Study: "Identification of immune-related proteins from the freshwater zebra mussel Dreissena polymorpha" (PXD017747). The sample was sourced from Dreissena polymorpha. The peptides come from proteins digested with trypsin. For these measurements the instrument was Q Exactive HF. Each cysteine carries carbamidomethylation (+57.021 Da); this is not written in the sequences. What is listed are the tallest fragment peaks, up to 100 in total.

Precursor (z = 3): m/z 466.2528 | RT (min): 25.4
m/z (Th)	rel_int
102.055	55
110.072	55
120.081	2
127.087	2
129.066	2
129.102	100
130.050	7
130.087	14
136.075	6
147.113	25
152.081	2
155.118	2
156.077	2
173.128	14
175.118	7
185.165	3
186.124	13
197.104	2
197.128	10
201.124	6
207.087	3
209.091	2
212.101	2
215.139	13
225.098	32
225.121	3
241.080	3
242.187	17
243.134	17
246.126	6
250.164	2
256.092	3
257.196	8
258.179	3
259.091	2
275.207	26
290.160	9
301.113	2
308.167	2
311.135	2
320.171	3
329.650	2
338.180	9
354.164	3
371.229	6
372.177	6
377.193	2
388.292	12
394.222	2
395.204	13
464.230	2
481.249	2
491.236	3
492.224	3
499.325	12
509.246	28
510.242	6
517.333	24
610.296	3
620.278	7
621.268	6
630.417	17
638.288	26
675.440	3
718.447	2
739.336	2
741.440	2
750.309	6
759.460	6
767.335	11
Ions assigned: 129.102 = y1-H2O; 102.055 = imm E; 110.072 = imm H; 225.098 = b2; 509.246 = b5; 638.288 = b6; 275.207 = y2; 147.113 = y1; 517.333 = y4; 242.187 = internal IK; 243.134 = internal EI; 630.417 = y5; 130.087 = y1-NH3; 173.128 = internal SL-CO; 215.139 = internal EI-CO; 395.204 = b4; 499.325 = y4-H2O; 388.292 = y3; 767.335 = b7; 338.180 = b3; 257.196 = y2-H2O; 620.278 = b6-H2O; 759.460 = y6; 371.229 = y6-H2O 2+; 621.268 = b6-NH3; 372.177 = internal EEI; 750.309 = b7-NH3; 201.124 = internal SL; 491.236 = b5-H2O; 354.164 = internal EEI-H2O; 225.121 = internal EI-H2O; 492.224 = b5-NH3; 258.179 = y2-NH3; 320.171 = b3-H2O; 241.080 = internal EE-H2O; 610.296 = a6; 207.087 = b2-H2O; 311.135 = b6-NH3 2+; 250.164 = y4-H2O 2+; 739.336 = a7; 259.091 = internal EE; 301.113 = internal GNE; 481.249 = a5; 197.104 = a2; 377.193 = b4-H2O
Best hit: HSLGNEEIEIKK (0.99)
Modifications: none | Precursor mass error: +0.6 ppm | Explained intensity: 86% | Backbone bonds with an ion: 10 of 11 | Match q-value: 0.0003 | Protein match: RRM domain-containing protein (DPMN_181670, A0A9D4DFQ5) | Species: Dreissena polymorpha